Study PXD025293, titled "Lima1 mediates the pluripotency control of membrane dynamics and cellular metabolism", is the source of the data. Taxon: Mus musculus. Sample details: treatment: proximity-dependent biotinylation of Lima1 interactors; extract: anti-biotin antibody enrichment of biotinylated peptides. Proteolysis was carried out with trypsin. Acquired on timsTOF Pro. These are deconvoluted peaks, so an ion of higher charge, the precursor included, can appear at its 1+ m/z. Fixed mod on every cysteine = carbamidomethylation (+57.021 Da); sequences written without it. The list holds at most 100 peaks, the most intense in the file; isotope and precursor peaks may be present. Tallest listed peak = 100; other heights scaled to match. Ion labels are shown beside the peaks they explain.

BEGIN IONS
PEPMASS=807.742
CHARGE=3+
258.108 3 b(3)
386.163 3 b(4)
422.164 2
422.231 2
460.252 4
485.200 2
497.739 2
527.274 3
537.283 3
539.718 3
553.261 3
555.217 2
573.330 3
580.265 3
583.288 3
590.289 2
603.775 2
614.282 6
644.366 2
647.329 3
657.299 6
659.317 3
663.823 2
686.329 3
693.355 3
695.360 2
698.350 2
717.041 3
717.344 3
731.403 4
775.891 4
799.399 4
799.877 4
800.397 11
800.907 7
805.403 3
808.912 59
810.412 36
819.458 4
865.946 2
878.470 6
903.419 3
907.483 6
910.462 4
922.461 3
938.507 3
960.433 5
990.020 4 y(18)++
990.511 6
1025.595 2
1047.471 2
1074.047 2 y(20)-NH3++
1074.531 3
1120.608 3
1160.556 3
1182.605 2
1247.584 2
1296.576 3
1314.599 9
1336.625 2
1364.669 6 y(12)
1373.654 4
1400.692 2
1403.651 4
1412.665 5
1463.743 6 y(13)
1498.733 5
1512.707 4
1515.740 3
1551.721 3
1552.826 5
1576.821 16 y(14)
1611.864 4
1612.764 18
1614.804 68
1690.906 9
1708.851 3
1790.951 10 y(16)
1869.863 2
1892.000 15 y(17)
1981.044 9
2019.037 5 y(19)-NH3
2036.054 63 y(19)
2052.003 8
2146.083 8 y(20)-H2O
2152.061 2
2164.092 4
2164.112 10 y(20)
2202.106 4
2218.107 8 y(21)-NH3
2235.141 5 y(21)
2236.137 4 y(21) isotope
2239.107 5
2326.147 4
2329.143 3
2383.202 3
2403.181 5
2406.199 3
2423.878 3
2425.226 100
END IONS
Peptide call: ADAQGSTTLLVSYTHGHVHLDAK (90%)
Mods: none | Elemental formula: C105H165N31O35 | Calculated mass: 2420.2084 Da | Share of listed intensity explained: 23% | Cleavages seen: 9 of 22 | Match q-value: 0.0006 | From protein: Nuclear pore membrane glycoprotein 210 (Nup210, Q9QY81) | Taxon: Mus musculus | Neutral mass: 2420.204 Da